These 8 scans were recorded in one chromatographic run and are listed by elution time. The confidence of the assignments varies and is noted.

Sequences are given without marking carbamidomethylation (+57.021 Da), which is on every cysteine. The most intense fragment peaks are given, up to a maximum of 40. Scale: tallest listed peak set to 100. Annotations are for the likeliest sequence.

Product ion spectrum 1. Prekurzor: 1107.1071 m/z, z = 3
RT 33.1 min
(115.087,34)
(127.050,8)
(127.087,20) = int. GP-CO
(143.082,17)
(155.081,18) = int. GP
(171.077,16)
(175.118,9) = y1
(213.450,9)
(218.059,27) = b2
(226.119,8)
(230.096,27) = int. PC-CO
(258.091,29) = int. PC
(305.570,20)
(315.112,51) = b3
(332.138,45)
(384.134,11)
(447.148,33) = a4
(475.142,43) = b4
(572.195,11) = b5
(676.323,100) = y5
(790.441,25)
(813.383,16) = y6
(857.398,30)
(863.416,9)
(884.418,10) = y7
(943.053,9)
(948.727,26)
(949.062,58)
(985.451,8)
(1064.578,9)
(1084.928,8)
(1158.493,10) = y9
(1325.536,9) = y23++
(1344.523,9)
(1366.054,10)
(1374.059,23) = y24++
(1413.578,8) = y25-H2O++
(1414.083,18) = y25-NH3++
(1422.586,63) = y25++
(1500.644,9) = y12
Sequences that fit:
- CGPCPPGYTGNGSHCTDVNECNAHPCFPR as its M+1 isotope (fairly confident, 90%)

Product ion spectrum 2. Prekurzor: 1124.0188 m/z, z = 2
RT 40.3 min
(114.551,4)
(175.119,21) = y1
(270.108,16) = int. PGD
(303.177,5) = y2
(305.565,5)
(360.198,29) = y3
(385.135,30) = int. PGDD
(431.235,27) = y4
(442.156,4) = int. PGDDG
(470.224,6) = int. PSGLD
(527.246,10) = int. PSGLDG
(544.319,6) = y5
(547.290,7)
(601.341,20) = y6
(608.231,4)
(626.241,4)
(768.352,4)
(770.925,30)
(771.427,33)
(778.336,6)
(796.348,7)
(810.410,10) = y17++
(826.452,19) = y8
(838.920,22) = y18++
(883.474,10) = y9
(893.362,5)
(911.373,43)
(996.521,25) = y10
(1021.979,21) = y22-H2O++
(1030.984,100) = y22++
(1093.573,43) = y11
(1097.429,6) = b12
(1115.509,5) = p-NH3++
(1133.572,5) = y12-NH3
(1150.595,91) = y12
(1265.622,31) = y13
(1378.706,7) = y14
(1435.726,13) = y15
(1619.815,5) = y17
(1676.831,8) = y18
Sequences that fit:
- GEPGDDGPSGLDGPP[+15.9949]GPQGLAGQR (leaning, 75%)

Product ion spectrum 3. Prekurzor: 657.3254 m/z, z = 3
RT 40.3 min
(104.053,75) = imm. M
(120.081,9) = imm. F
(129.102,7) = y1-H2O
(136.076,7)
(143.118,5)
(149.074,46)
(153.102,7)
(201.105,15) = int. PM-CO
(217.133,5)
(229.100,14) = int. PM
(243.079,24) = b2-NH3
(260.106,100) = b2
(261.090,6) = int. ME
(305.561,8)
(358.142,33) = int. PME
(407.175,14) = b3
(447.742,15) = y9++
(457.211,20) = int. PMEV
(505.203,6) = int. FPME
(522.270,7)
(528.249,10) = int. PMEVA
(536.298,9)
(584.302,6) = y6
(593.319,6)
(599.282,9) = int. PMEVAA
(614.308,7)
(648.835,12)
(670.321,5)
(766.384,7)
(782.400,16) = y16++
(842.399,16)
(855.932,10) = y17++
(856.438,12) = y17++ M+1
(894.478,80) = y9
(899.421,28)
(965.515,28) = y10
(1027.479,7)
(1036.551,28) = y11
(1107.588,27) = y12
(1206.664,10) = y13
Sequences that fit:
- MQFPMEVAAAPGRP[+15.9949]GPP[+15.9949]GK (doubtful, 30%)

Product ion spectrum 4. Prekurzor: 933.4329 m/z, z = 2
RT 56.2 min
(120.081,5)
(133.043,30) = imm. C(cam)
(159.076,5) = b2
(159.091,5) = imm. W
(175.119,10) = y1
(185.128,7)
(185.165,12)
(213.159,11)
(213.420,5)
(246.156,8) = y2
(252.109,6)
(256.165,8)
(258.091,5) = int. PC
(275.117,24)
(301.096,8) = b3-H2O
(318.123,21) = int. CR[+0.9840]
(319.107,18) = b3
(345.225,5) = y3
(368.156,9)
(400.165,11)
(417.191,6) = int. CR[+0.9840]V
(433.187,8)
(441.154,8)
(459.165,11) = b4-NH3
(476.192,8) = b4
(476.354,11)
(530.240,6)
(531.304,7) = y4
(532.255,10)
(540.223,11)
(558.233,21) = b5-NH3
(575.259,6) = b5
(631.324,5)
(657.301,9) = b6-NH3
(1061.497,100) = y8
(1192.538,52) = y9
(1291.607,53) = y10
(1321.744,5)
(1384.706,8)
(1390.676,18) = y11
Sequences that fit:
- SACR[+0.9840]VVMPCSWWVAR (fairly confident, 90%)

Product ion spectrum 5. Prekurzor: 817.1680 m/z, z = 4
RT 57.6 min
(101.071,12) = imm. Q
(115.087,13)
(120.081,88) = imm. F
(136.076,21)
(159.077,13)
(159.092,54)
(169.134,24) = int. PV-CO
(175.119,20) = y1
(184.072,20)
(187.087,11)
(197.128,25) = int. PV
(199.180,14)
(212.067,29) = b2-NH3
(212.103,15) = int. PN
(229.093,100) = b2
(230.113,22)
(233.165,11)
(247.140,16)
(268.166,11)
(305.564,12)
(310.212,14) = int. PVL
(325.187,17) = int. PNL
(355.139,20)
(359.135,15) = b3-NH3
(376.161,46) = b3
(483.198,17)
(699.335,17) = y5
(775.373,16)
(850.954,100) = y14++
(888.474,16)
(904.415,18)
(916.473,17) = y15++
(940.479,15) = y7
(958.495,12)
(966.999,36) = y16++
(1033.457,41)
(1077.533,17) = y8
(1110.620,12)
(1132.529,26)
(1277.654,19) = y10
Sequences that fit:
- NNFPVLAAN[+0.9840]SFRTMPNLVSLHLQHCNIR as its M+1 isotope (fairly confident, 85%)
- NNFPVLAANSFRTMPNLVSLHLQHCNIR as its M+2 isotope (doubtful, 5%)

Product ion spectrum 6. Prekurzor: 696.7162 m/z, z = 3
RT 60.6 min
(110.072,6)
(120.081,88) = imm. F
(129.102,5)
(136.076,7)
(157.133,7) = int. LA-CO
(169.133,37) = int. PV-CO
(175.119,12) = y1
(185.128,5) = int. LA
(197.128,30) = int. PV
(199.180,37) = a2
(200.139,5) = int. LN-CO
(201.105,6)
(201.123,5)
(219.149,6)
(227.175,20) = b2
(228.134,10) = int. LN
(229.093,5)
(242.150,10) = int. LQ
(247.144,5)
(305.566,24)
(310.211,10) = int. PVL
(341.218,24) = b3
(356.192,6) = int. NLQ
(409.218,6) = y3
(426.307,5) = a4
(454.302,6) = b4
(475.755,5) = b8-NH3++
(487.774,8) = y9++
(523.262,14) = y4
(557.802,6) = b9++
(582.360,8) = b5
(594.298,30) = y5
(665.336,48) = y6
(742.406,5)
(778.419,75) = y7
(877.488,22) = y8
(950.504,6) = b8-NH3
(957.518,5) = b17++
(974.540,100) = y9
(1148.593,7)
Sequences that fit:
- LLNLQRN[+0.9840]NFPVLAANSFR (tentative, 45%)
- LLNLQRNN[+0.9840]FPVLAANSFR (doubtful, 35%)
- LLNLQ[+0.9840]RNNFPVLAANSFR (doubtful, 10%)

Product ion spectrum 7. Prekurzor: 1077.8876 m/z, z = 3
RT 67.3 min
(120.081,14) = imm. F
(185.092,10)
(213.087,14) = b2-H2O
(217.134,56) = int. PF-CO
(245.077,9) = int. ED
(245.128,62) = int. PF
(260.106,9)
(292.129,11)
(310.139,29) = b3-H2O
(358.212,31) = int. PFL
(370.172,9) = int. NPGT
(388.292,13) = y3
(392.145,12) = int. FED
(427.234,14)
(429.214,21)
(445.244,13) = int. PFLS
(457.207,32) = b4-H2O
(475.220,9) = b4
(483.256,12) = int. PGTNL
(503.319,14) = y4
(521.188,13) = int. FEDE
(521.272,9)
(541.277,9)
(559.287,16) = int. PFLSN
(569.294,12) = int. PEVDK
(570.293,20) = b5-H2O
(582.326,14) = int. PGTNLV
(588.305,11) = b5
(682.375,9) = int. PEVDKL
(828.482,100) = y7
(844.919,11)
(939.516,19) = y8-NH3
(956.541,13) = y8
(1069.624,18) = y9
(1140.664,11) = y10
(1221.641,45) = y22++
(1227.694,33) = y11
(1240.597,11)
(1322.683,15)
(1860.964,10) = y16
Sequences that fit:
- ETPFLSNPGTNLVFEDEISALQPEVDKLK as its M+1 isotope (fairly confident, 85%)

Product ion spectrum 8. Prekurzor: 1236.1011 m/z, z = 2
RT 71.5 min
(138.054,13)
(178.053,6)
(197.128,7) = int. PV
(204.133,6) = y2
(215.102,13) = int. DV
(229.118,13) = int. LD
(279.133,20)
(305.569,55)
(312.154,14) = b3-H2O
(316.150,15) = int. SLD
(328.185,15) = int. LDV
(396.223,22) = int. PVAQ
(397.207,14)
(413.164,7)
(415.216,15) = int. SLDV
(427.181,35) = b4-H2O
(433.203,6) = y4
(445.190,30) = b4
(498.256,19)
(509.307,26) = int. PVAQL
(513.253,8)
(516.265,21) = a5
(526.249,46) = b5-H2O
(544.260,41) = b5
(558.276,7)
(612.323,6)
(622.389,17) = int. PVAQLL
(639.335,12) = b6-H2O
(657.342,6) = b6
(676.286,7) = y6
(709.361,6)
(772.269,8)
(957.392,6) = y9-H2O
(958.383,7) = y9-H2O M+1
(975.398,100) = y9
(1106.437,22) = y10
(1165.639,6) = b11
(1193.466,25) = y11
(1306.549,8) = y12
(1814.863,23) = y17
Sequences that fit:
- ESLDVIPVAQLLSMPSDQDNN[+0.9840]GK (leaning, 80%)
- ESLDVIPVAQLLSMPSDQDN[+0.9840]NGK (doubtful, 10%)

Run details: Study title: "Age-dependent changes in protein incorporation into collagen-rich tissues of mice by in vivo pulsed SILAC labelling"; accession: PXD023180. The sample was obtained from Mus musculus. Male mice were fed a heavy-lysine SILAC diet for 3-week pulses at different ages (weaning to 7 weeks, with or without a 3-week light chase; 12–15 weeks; 42–45 weeks). The study measured new protein incorporation into cartilage, bone, skin and plasma to follow proteome turnover during skeletal growth and ageing. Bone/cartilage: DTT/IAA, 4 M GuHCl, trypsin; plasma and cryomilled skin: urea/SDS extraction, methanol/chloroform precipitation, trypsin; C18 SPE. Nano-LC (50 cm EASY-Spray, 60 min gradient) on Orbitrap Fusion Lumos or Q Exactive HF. Recorded for this sample: treatment: pulsed SILAC heavy lysine diet. Digest: trypsin. The method of fragmentation was HCD.